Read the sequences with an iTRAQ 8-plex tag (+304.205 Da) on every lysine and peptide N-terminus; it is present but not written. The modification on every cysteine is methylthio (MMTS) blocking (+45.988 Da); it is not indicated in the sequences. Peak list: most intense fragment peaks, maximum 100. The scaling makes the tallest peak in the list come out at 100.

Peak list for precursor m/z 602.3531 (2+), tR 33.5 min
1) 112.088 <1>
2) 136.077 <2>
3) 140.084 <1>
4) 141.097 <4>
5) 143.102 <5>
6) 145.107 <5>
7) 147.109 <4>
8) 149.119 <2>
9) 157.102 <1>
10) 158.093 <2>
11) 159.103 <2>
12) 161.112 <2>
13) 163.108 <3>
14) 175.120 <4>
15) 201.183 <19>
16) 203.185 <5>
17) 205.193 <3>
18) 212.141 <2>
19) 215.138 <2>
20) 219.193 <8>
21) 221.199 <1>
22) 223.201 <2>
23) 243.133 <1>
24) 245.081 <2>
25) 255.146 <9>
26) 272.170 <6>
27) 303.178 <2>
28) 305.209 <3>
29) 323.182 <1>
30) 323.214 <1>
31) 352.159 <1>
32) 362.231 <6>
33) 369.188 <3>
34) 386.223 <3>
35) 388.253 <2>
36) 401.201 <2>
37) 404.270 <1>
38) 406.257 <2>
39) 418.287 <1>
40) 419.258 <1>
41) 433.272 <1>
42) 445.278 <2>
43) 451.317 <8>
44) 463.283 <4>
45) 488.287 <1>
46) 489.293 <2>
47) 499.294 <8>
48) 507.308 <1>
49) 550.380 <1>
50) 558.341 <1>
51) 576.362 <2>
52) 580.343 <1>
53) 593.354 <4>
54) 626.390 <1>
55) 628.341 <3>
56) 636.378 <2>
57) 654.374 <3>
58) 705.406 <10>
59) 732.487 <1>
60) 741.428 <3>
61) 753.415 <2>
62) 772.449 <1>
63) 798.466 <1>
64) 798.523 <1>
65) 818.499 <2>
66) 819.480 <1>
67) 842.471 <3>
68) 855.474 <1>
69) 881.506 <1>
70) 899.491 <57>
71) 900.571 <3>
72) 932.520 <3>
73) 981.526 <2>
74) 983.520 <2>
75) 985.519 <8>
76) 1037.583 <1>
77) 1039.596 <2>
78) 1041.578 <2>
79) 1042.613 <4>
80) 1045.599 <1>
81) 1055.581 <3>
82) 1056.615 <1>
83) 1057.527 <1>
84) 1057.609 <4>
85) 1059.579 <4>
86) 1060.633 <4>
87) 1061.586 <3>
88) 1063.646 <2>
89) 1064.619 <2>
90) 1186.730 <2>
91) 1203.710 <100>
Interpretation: GTIEINPR, 99%
Modified residues: only the fixed ones | Molecular formula: C45[13C]7H90N15[15N]O16 | Monoisotopic mass: 1202.6926 Da | Precursor error: -0.8 ppm | Matched intensity: 19% | Bonds covered: 7 of 7 | Measured neutral mass: 1202.692 Da | Order taken from the database: none
Peaks accounted for: 112.088 -> imm(R-NH3), 158.093 -> y1-NH3, 175.120 -> y1, 255.146 -> y2-NH3, 272.170 -> y2, 305.209 -> tag ion, 362.231 -> b1, 369.188 -> y3-NH3, 445.278 -> b2-H2O, 463.283 -> b2, 499.294 -> y4, 576.362 -> b3, 593.354 -> prec-H2O++, 628.341 -> y5, 705.406 -> b4, 741.428 -> y6, 818.499 -> b5, 842.471 -> y7, 932.520 -> b6

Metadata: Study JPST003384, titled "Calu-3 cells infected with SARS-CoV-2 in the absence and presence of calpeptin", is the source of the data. The sample originates from Homo sapiens. Cell lysate proteins digested and fractionated (apparently cation exchange, CEX fractions); 85 min LC gradient on a TripleTOF 5600. Conditions of this sample: strain: Calu-3; material: cells. The digest was prepared with trypsin. Measured on TripleTOF 5600.